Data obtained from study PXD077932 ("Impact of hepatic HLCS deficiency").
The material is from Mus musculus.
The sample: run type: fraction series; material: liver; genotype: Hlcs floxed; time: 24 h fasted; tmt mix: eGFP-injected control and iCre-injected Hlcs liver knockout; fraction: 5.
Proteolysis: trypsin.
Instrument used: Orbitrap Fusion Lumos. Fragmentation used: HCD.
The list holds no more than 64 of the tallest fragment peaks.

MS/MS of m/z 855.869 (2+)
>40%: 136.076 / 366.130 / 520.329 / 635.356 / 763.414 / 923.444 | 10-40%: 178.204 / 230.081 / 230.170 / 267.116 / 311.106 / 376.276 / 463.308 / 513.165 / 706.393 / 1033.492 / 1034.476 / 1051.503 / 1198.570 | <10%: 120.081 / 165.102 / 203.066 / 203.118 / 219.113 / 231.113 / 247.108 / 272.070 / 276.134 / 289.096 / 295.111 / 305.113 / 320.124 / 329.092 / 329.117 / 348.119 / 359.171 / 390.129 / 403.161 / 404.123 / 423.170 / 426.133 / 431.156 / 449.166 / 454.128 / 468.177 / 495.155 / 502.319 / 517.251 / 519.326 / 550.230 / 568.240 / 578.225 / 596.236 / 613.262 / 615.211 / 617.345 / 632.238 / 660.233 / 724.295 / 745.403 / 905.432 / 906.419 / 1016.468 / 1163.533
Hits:
  SDYM[Oxidation]FQC[Carbamidomethyl]GADGSK[TMT6plex]: 0.99
Molecular formula: C68[13C]4H108N17[15N]O26S2 | Theoretical neutral mass: 1709.7228 Da | Bond coverage: 11 of 12 | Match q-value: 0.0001 | Measured neutral mass: 1709.723 Da | Residues the ladder does not order: S1-D2
Peak assignments: 120.081 immonium F, 136.076 immonium Y, 203.066 b2+, 230.170 intact tag, 267.116 M[Oxidation]F-CO internal, 276.134 FQ internal, 289.096 QC[Carbamidomethyl] internal, 295.111 M[Oxidation]F internal, 311.106 YM[Oxidation] internal, 348.119 b3-H2O+, 366.130 b3+, 376.276 y1+, 404.123 C[Carbamidomethyl]GAD internal, 423.170 M[Oxidation]FQ internal, 426.133 DYM[Oxidation] internal, 449.166 b4-CH4SO+, 463.308 y2+, 495.155 b4-H2O+, 502.319 y3-H2O+, 513.165 b4+, 517.251 y8-H2O++, 520.329 y3+, 596.236 b5-CH4SO+, 617.345 y4-H2O+, 632.238 a5+, 635.356 y4+, 660.233 b5+, 706.393 y5+, 724.295 b6-CH4SO+, 745.403 y6-H2O+, 763.414 y6+, 905.432 y7-H2O+, 906.419 y7-NH3+, 923.444 y7+, 1033.492 y8-H2O+, 1034.476 y8-NH3+, 1051.503 y8+, 1198.570 y9+